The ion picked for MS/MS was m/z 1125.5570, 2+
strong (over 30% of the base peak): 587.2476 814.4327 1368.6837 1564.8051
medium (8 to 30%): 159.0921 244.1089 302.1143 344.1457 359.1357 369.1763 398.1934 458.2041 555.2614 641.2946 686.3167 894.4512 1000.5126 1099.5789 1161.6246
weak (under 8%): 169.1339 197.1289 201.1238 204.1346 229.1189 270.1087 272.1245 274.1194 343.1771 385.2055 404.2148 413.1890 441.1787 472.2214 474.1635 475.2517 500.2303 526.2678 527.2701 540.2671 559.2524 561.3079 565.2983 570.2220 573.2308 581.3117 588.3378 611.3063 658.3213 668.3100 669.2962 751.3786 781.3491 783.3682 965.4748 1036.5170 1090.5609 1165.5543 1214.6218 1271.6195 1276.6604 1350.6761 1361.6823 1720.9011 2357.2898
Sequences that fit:
1) DLDWGVPVPGDVWPELAAEGK | 0.99
Mods: none | Chemical formula: C104H152N24O32 | Calculated mass: 2249.1004 Da | Backbone bonds with an ion: 16 of 20 | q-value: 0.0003 | Protein's organism: Streptomyces rimosus | Observed mass: 2249.099 Da | Residues the ladder does not order: D1-L2, P14-E15, A18-E19, G20-K21
Labelled peaks: 159.0921 [Imm-W], 169.1339 [int(VP-28)], 197.1289 [int(VP)], 201.1238 [a2], 204.1346 [y2], 229.1189 [b2], 244.1089 [int(WG)], 270.1087 [int(PGD)], 272.1245 [int(GDV)], 274.1194 [int(DW-28)], 302.1143 [int(DW)], 343.1771 [int(WGV)], 344.1457 [b3], 359.1357 [int(DWG)], 369.1763 [int(VPGD)], 404.2148 [y4], 458.2041 [int(DWGV)], 472.2214 [int(LDWG)], 475.2517 [y5], 526.2678 [int(WPEL)], 555.2614 [int(PGDVW)], 559.2524 [a5], 565.2983 [int(PVPGDV)], 587.2476 [b5], 588.3378 [y6], 611.3063 [int(PELAAE)], 658.3213 [a6], 668.3100 [b6-18], 686.3167 [b6], 783.3682 [b7], 814.4327 [y8], 1000.5126 [y9], 1036.5170 [b10], 1099.5789 [y10], 1271.6195 [y12], 1350.6761 [y13-18], 1368.6837 [y13], 1564.8051 [y15], 1720.9011 [y17]

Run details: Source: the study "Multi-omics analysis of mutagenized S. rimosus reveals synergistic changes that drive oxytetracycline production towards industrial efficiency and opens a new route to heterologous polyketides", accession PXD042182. Sampled organism(s): Streptomyces rimosus subsp. rimosus. Recorded for this sample: material: cells. Peptides were produced with trypsin as the protease. Which instrument? Q Exactive HF. These are deconvoluted peaks, so an ion of higher charge, the precursor included, can appear at its 1+ m/z.